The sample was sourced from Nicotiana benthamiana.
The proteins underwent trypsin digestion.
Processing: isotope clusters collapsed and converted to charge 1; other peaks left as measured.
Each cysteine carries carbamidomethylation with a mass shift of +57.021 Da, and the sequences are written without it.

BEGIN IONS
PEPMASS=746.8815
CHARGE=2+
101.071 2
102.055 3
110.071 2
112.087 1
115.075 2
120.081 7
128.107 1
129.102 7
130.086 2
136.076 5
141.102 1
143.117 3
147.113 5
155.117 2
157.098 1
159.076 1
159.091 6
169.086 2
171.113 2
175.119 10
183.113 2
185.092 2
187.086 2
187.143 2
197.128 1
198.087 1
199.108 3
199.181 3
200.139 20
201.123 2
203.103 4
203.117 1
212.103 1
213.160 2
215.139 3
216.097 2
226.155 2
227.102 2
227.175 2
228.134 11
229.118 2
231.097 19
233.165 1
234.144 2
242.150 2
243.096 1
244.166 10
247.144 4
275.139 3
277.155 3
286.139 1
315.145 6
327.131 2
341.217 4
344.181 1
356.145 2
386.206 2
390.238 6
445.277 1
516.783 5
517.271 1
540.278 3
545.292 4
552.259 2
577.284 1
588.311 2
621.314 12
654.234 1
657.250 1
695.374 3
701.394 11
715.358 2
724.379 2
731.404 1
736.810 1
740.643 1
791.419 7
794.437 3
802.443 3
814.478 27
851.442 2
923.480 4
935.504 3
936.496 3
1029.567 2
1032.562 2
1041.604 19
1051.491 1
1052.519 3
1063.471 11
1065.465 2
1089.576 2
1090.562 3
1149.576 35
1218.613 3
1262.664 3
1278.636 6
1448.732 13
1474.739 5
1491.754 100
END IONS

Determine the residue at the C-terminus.
K, that is, lysine.

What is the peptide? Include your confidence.
#1 TELPEEVSYGQIK - confident

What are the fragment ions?
147.11 is y1 +K | 445.28 is y4 +GQI | 695.37 is y6 +SY | 794.44 is y7 +V | 923.48 is y8 +E | 1052.52 is y9 +E | 1149.58 is y10 +P | 1262.66 is y11 +L | 231.10 is b2 +TE | 344.18 is b3 +L | 129.10 is y1-H2O | 130.09 is y1-NH3 | 203.10 is a2 | 101.07 is imm(Q) | 102.06 is imm(E) | 136.08 is imm(Y)

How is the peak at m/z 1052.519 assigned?
m/z 1052.519 is labelled y9, which refers to the last 9 residues (EEVSYGQIK), charge 1+.

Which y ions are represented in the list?
y1, y4, y6, y7, y8, y9, y10 and y11.

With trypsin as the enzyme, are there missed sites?
Zero missed sites.

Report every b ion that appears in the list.
b2 and b3.